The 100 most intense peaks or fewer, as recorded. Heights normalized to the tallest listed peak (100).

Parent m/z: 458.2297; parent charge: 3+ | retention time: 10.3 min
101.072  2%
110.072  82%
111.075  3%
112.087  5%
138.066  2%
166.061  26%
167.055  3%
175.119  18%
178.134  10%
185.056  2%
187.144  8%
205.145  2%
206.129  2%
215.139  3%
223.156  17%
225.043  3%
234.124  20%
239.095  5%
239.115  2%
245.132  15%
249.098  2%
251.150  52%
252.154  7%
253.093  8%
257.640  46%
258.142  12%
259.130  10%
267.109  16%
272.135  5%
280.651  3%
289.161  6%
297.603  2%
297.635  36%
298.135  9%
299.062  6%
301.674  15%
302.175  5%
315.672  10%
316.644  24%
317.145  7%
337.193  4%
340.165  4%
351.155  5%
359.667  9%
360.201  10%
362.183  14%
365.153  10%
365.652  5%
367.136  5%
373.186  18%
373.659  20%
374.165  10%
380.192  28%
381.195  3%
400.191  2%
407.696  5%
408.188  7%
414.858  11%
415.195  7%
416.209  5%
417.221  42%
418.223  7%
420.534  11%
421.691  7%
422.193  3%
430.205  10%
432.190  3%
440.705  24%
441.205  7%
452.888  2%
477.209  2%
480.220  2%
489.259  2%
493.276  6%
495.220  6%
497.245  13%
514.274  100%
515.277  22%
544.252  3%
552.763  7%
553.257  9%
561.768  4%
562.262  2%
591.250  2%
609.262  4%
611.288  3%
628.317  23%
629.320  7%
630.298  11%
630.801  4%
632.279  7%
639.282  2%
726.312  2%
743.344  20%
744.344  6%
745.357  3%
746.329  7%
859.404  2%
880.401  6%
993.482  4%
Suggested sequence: LHELHDNPGANR, 99%
PTMs: none
Theoretical neutral mass: 1371.6644 Da
Precursor error: +2.1 ppm
Cleavages seen: 11 of 11
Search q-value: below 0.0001
Observed mass: 1371.667 Da
Peak identities:
175.119  y1
289.161  y2
360.201  y3
417.221  y4
514.274  y5
257.640  y5++
628.317  y6
743.344  y7
880.401  y8
440.705  y8++
993.482  y9
497.245  y9++
561.768  y10++
630.298  y11++
420.534  y11+++
251.150  b2
380.192  b3
493.276  b4
315.672  b5++
745.357  b6
373.186  b6++
859.404  b7
430.205  b7++
272.135  y2-NH3
400.191  y4-NH3
611.288  y6-NH3
726.312  y7-NH3
432.190  y8-NH3++
552.763  y10-H2O++
553.257  y10-NH3++
362.183  b3-H2O
421.691  b7-NH3++
223.156  a2
239.115  internal HE-CO
249.098  internal HE-H2O
253.093  internal HD
267.109  internal HE
367.136  internal HDN
480.220  internal LHDN
495.220  internal ELHD
110.072  H immonium
112.087  R-NH3 immonium
111.075  H immonium isotope
252.154  b2 isotope
258.142  y5++ isotope
381.195  b3 isotope
418.223  y4 isotope
422.193  b7-NH3++ isotope
441.205  y8++ isotope
515.277  y5 isotope
629.320  y6 isotope
630.801  y11++ isotope
744.344  y7 isotope

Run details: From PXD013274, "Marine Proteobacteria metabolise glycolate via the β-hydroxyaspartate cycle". Source organism: Paracoccus denitrificans PD1222. Experimental condition: strain: PD1222; material: cells; time: mid-exponential phase; extract: SDS lysate, tryptic peptides (SP3). The protease used was trypsin. The instrument used was Q Exactive.